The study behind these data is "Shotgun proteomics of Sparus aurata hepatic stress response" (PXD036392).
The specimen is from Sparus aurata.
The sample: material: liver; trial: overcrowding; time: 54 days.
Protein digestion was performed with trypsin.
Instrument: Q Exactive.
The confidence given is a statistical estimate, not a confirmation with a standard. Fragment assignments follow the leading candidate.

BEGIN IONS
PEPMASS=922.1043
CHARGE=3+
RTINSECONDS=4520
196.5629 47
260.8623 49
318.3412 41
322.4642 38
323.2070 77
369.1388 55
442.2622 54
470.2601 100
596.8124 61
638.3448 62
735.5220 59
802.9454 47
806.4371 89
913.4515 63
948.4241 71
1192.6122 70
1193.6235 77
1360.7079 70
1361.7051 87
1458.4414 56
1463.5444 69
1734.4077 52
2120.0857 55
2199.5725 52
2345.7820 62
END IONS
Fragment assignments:
ion	m/z
y4+	470.2601
y8+	806.4371
y14+ isotope	1361.7051
int PPK	323.2070
y12+ isotope	1193.6235
y14+	1360.7079
y12+	1192.6122
y6+	638.3448
y12++	596.8124
Best match: AQENWESTEEVTPAPTSTPAPAPPKE
ID confidence: 0.60
Could also be: another sequence or form - 0.40